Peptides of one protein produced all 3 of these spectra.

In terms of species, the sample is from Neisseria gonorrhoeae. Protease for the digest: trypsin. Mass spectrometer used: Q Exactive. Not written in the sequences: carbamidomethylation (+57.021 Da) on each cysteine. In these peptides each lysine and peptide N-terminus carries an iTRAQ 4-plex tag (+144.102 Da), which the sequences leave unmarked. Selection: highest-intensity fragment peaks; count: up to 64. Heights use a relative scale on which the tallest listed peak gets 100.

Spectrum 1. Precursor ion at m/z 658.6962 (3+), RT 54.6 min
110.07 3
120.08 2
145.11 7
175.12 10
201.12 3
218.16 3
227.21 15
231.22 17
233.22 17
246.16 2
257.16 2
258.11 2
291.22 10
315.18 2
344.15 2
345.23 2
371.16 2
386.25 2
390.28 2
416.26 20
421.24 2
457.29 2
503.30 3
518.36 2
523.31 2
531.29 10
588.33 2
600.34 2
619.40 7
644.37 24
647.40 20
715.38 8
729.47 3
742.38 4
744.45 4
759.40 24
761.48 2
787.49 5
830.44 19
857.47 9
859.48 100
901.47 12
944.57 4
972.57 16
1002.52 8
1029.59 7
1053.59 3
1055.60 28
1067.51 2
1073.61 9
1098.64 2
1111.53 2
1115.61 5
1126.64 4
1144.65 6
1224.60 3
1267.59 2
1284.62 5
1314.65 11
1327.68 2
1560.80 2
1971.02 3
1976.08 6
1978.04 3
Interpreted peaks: {"175.12": "y1 +R", "345.23": "y3 +AV", "416.26": "y4 +A", "531.29": "y5 +D", "644.37": "y6 +L", "759.40": "y7 +D", "830.44": "y8 +A", "901.47": "y9 +A", "1002.52": "y10 +T", "1115.61": "y11 +L", "1327.68": "y13 +PD", "246.16": "b1 +T", "518.36": "b2 +K", "647.40": "b3 +E", "744.45": "b4 +P", "859.48": "b5 +D", "972.57": "b6 +L", "1073.61": "b7 +T", "1144.65": "b8 +A", "257.16": "y2-NH3", "742.38": "y7-NH3", "421.24": "b5-H2O++", "1055.60": "b7-H2O", "1126.64": "b8-H2O", "218.16": "a1", "619.40": "a3", "944.57": "a6", "258.11": "AAD internal", "344.15": "DLD internal", "145.11": "whole tag"}
Proposed peptides:
#1 TKEPDLTAADLDAAVR - 99%

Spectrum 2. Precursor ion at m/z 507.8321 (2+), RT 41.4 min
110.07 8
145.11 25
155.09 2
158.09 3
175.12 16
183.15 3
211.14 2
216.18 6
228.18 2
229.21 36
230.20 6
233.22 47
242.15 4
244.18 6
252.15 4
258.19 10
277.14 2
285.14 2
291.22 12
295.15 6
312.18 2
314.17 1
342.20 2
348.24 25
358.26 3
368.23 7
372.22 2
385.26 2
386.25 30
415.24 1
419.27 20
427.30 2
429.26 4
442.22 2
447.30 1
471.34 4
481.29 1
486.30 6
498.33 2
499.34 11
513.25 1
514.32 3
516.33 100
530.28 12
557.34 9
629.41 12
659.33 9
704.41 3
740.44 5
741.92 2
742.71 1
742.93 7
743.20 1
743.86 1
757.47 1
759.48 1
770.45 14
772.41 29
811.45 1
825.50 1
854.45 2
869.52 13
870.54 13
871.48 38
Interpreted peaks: {"291.22": "y1 +K", "348.24": "y2 +G", "419.27": "y3 +A", "516.33": "y4 +P", "629.41": "y5 +I", "757.47": "y6 +Q", "258.19": "b1 +L", "386.25": "b2 +Q", "499.34": "b3 +I", "740.44": "y6-NH3", "230.20": "a1", "358.26": "a2", "471.34": "a3", "145.11": "whole tag"}
Proposed peptides:
#1 LQIPAGK - 99%
Likely co-fragmented peptide: VLEAFHR, 2+, precursor 508.29. Ions: y1 175.12, y2 312.18, b3 486.30, y4 530.28, b4 557.34, y5 659.33, b5 704.41, y6 772.41

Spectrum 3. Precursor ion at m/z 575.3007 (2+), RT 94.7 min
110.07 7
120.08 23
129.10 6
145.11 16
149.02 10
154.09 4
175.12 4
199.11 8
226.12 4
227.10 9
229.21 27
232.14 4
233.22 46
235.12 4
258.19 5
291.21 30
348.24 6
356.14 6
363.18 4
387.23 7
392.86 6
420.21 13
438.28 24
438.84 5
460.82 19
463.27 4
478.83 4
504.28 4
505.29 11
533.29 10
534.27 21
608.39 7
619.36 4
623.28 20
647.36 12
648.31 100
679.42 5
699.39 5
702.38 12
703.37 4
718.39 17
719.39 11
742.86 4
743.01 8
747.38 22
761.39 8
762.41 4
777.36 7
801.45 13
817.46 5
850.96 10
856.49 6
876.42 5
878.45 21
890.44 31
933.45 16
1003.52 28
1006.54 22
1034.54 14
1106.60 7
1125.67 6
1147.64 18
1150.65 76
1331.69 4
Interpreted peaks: {"232.14": "b1 +S", "363.18": "b2 +M", "420.21": "b3 +G", "533.29": "b4 +L", "648.31": "b5 +D", "747.38": "b6 +V", "876.42": "b7 +E", "933.45": "b8 +G", "505.29": "a4", "719.39": "a6", "145.11": "whole tag"}
Proposed peptides:
#1 SMGLDVEGVV - 99%

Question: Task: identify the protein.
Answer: Large ribosomal subunit protein uL11 (rplK, Q5F5R1).

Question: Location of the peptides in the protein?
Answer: LQIPAGK (11-17), TKEPDLTAADLDAAVR (112-127), SMGLDVEGVV (135-144).

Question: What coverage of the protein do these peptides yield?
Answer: The protein has 144 residues and they cover 33 of them (23%).